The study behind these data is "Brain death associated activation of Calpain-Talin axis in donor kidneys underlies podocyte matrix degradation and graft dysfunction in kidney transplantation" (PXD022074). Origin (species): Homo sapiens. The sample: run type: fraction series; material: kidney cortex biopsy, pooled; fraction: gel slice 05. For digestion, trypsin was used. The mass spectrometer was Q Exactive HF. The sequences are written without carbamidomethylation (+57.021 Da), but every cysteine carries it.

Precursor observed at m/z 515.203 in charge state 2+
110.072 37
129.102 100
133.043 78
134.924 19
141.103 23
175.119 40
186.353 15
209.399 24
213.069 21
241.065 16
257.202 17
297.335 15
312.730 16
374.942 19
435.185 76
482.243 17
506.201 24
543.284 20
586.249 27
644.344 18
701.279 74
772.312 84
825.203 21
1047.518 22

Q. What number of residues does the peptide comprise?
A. Residue count: 8.

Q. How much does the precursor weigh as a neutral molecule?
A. 1028.391 Da, calculated as (m/z − 1.00728) × 2.

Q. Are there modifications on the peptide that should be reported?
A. No, nothing to report.

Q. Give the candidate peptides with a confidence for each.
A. CPADCHNR
Est. probability: 99%

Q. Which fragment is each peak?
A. imm H 110.072, a1 133.043, y1 175.119, y7++ 435.185, y4 586.249, y5 701.279, y6 772.312

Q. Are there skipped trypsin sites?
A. Count: 0.